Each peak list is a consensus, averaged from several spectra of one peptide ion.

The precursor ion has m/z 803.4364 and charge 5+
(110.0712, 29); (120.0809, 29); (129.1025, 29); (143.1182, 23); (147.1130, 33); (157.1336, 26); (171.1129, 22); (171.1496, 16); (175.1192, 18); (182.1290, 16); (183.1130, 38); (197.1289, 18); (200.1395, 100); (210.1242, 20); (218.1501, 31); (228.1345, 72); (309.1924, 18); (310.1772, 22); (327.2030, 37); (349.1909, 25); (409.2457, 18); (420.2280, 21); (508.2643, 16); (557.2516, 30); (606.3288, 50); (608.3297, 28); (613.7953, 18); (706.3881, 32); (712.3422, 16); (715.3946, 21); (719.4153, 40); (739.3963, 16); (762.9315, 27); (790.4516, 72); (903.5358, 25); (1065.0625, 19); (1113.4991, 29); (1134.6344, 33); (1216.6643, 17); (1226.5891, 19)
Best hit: QVVVETAANLHAPVIIAGTPGTFTHAGTENLLALVSAMAK - probable
Calculated monoisotopic mass: 4012.1456 Da
Source protein: D-tagatose-1,6-bisphosphate aldolase subunit GatY (gatY, P0C8J6)
Location: 32-71
Protein's organism: Escherichia coli
Fragment annotation: 200.14 a2; 228.13 b2; 790.45 y8; 606.33 y6; 719.42 y7; 327.20 b3; 147.11 y1; 706.39 b14-H2O^2; 218.15 y2; 129.10 y1-H2O; 110.07 immonium H; 120.08 immonium F; 608.33 b12-H2O^2; 762.93 b15-H2O^2; 903.54 y9; 349.19 y3; 310.18 b3-NH3; 420.23 y4; 715.39 b14^2; 210.12 b2-H2O; 1065.06 y21^2; 197.13 int. PV; 409.25 b4-NH3; 309.19 b3-H2O

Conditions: Taxon: Escherichia coli. The method of fragmentation was HCD.